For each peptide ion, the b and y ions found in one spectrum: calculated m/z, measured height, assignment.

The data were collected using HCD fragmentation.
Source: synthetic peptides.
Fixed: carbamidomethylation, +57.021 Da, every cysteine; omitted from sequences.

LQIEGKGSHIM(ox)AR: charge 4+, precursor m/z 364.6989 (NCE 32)
[175.119, 33] y1
[242.150, 35] b2
[246.156, 18] y2
[253.641, 9] y4^2+
[322.171, 20] y5^2+
[324.840, 12] y9^3+
[355.234, 4] b3
[365.687, 11] y6^2+
[367.854, 9] y10^3+
[393.191, 58] y3
[394.198, 65] y7^2+
[405.549, 13] y11^3+
[458.245, 28] y8^2+
[486.756, 100] y9^2+
[506.276, 52] y4
[551.277, 79] y10^2+
[607.819, 6] y11^2+
[643.334, 14] y5
[730.366, 9] y6
[787.388, 29] y7

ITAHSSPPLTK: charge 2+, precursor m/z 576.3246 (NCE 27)
[147.113, 23] y1
[215.139, 14] b2
[248.160, 38] y2
[347.680, 5] b7^2+
[361.245, 4] y3
[396.206, 7] b8^2+
[423.235, 31] b4
[433.740, 100] y8^2+
[452.748, 2] b9^2+
[458.297, 6] y4
[469.259, 87] y9^2+
[503.272, 6] b10^2+
[510.267, 21] b5
[519.783, 69] y10^2+
[555.350, 39] y5
[597.299, 21] b6
[642.382, 31] y6
[694.352, 3] b7
[729.414, 81] y7
[791.405, 4] b8
[866.473, 21] y8
[904.489, 21] b9
[937.510, 27] y9
[1005.536, 12] b10
[1038.558, 4] y10

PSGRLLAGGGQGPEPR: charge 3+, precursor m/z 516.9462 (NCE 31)
[175.119, 4] y1
[185.092, 4] b2
[199.611, 2] b4^2+
[249.637, 14] y4^2+
[256.153, 1] b5^2+
[272.172, 56] y2
[278.148, 7] y5^2+
[312.695, 11] b6^2+
[342.177, 1] y6^2+
[348.214, 8] b7^2+
[370.688, 1] y7^2+
[376.724, 3] b8^2+
[398.215, 2] b4
[401.214, 5] y3
[405.235, 4] b9^2+
[427.709, 1] y9^2+
[433.746, 5] b10^2+
[497.775, 11] b11^2+
[498.267, 39] y4
[526.286, 6] b12^2+
[555.289, 64] y5
[624.383, 11] b6
[639.333, 3] b14^2+
[682.873, 22] y14^2+
[695.420, 13] b7
[726.389, 100] y15^2+
[740.369, 7] y7
[752.441, 10] b8
[797.390, 5] y8
[809.463, 9] b9
[854.411, 14] y9
[866.484, 20] b10
[925.449, 9] y10
[994.543, 8] b11
[1038.533, 1] y11
[1051.564, 5] b12